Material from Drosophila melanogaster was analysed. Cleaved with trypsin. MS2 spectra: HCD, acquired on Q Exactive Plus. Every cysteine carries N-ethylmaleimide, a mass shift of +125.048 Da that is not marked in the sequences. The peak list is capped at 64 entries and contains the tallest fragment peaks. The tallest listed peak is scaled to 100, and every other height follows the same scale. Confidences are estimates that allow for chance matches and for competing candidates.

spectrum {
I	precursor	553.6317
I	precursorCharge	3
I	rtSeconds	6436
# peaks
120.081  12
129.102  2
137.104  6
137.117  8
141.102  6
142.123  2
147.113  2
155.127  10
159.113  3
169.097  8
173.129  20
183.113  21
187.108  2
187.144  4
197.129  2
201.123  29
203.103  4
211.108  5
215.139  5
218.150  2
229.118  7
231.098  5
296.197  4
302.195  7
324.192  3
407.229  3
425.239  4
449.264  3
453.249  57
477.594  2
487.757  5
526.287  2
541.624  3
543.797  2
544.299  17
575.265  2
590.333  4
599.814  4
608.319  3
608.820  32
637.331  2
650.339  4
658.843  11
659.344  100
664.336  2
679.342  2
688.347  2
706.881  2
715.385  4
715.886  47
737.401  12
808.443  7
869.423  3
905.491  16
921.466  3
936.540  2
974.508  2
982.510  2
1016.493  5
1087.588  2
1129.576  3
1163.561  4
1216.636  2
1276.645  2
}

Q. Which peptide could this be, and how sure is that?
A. EVITEITR(+10)EEFFK(+8) - high

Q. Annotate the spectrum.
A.
120.081: immonium F
137.117: y1-18
155.127: y1
187.144: int IT-28
197.129: int IT-18
201.123: a2
203.103: int TE-28
211.108: b2-18
215.139: int IT
229.118: b2
231.098: int TE
302.195: y2
324.192: b3-18
425.239: b4-18
449.264: y3
477.594: y11^3
487.757: y7^2
544.299: y8^2
599.814: y9-18^2
608.820: y9^2
650.339: y10-18^2
659.344: y10^2
679.342: b11^2
706.881: y11-18^2
715.886: y11^2
974.508: y7
1087.588: y8
1216.636: y9